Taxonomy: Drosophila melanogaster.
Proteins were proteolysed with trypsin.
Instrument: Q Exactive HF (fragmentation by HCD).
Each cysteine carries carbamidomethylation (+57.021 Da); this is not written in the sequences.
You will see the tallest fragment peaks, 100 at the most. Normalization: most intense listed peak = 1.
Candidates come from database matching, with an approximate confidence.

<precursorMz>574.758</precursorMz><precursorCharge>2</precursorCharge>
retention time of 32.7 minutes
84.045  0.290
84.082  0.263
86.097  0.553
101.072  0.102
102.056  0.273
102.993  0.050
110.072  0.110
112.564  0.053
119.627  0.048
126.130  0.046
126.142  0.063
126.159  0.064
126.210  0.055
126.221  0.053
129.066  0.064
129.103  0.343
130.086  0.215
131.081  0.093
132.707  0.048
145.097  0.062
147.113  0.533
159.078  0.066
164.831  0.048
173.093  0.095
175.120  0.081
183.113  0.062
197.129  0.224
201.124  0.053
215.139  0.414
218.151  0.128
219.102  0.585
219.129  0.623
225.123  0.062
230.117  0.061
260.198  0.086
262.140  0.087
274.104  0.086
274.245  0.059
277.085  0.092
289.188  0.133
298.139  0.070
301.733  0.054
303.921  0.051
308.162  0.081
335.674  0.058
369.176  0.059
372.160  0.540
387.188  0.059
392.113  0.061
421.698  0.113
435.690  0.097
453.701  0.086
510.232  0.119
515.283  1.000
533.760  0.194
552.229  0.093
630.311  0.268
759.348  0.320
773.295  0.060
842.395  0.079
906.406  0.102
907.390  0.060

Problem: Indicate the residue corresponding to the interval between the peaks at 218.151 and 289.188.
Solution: Taking the difference yields 71.037, in agreement with alanine (A), residue mass 71.037.

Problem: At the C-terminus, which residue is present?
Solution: Lysine, K.

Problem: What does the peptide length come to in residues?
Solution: 10 residues long.

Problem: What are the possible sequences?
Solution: ELM[+15.9949]EDPEAAK
Confidence in the match: 0.99

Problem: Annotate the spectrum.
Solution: y5 515.283 | imm L/I 86.097 | b3-H2O 372.160 | y1 147.113 | a2 215.139 | y1-H2O 129.103 | y7 759.348 | imm E-H2O 84.045 | a1 102.056 | y6 630.311 | imm K-NH3 84.082 | y1-NH3 130.086 | y3 289.188 | y2 218.151 | y8-CH4SO++ 421.698 | int(M[+15.9949]E) 277.085 | y8++ 453.701 | y8-CH4SO 842.395 | int(PEA) 298.139 | b2-H2O 225.123 | int(M[+15.9949]ED) 392.113 | int(PEAA) 369.176 | y2-NH3 201.124